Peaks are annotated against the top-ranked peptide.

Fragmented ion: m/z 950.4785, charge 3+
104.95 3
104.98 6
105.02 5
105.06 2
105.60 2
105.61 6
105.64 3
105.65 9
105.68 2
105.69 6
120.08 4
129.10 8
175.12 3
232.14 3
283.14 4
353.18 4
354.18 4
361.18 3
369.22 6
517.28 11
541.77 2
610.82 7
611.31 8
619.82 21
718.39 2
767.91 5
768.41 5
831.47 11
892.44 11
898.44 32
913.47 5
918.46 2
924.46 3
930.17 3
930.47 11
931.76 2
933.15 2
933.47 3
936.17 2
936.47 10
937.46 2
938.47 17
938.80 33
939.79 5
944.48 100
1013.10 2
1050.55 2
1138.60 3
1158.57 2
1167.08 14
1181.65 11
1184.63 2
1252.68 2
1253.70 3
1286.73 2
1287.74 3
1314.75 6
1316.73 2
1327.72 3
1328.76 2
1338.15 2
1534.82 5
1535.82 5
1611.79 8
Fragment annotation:
ion	m/z
y1 +R	175.12
y2 +G	232.14
y3 +E	361.18
y4 +R	517.28
y10(2+)	619.82
y23(3+)	898.44
b15	1611.79
b21(2+)	1167.08
b24(2+) +REG	1338.15
y10-H2O(2+)	610.82
y10-NH3(2+)	611.31
a2	129.10
p-H2O(3+)	944.48
immonium F	120.08
Putative peptide: GVGMGRDYTIFSLVDGRVFFDREGR, probability 60% / something else, probability 40%
Measured neutral mass: 2848.414 Da

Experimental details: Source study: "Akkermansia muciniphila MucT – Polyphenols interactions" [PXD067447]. The sample was obtained from Akkermansia muciniphila ATCC BAA-835. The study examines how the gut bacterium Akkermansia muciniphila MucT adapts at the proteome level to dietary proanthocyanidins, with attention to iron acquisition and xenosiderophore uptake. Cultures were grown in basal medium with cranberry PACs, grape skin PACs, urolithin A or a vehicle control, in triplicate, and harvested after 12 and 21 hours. Sample conditions: strain: MucT (ATCC BAA-835); material: cells; medium: basal medium; treatment: vehicle control; time: 21 h. Digested with trypsin. Recorded with HCD fragmentation (instrument: Orbitrap Exploris 480).